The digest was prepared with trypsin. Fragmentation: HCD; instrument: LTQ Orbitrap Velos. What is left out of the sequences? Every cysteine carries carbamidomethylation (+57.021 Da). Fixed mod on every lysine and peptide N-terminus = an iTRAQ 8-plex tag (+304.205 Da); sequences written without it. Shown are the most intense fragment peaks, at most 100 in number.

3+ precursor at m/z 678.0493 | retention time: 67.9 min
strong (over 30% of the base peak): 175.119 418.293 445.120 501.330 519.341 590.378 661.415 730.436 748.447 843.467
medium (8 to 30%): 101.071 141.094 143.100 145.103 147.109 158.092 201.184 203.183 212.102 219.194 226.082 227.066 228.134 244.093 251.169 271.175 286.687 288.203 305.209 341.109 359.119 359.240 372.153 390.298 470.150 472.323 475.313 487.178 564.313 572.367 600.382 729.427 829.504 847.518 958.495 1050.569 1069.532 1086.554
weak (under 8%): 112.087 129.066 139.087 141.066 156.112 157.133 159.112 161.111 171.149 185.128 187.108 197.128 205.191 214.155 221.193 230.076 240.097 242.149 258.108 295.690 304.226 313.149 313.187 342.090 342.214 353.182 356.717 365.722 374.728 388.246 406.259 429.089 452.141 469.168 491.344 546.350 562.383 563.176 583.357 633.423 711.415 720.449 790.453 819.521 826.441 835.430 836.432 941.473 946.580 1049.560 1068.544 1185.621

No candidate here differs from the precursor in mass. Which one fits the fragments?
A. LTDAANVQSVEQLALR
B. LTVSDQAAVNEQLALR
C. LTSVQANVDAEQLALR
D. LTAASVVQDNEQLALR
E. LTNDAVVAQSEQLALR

D; LTAASVVQDNEQLALR.

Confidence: confident, 99%
Peak identities:
ion	m/z
immonium Q	101.071
immonium R-NH3	112.087
int(LA-CO)	157.133
y1-NH3	158.092
int(SV-CO)	159.112
y1	175.119
int(LA)	185.128
int(SV)	187.108
int(QL-CO)	214.155
int(VQ)	228.134
int(DN)	230.076
int(EQ-H2O)	240.097
int(QL)	242.149
int(QD)	244.093
int(EQ)	258.108
y2-NH3	271.175
y2	288.203
whole tag	305.209
int(QLA)	313.187
int(DNE-H2O)	341.109
y3-NH3	342.214
int(DNE)	359.119
y3	359.240
int(NEQ)	372.153
a1	390.298
b1	418.293
y4	472.323
int(QDNE)	487.178
a2	491.344
b2-H2O	501.330
b2	519.341
a3	562.383
b3-H2O	572.367
y5-NH3	583.357
b3	590.378
y5	600.382
a4	633.423
b4	661.415
y6-H2O	711.415
a5	720.449
y6	729.427
b5-H2O	730.436
b5	748.447
a6	819.521
y7-NH3	826.441
b6-H2O	829.504
y7	843.467
b6	847.518
y8-NH3	941.473
b7	946.580
y8	958.495
y9-H2O	1068.544
y9-NH3	1069.532
y9	1086.554
y10	1185.621